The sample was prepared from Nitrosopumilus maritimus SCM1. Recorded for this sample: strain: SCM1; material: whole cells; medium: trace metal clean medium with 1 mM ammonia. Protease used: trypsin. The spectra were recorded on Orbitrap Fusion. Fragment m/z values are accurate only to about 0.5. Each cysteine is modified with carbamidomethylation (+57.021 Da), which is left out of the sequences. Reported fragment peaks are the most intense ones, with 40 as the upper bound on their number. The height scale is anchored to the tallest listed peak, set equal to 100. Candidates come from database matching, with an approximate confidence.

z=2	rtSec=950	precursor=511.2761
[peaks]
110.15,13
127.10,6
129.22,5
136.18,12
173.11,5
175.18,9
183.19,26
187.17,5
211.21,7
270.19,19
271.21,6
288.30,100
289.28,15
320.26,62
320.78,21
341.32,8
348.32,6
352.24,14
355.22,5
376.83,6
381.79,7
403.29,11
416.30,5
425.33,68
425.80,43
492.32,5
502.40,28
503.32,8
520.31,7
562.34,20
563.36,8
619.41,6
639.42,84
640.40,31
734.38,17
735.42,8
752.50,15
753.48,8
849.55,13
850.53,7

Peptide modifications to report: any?
Modifications to report: none.

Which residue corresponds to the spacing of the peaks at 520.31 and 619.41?
Gap: 99.10 | Match: valine (V) | Residue mass: 99.07

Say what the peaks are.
{"y1": 175.18, "y2": 288.30, "y3": 403.29, "y4": 502.40, "y5": 639.42, "y5(2+)": 320.26, "y6": 752.50, "y6(2+)": 376.83, "y7": 849.55, "y7(2+)": 425.33, "b2": 173.11, "b3": 270.19, "b5": 520.31, "b6": 619.41, "b7": 734.38, "y7-18(2+)": 416.30, "a4": 355.22, "a5": 492.32, "H immonium": 110.15, "y4 iso1": 503.32, "y5 iso1": 640.40, "y6 iso1": 753.48, "y7 iso1": 850.53}

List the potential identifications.
GDPIHVDLR - 0.99

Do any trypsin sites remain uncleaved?
None.

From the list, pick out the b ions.
b2, b3, b5, b6 and b7.

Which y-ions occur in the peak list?
y1, y2, y3, y4, y5, y6 and y7.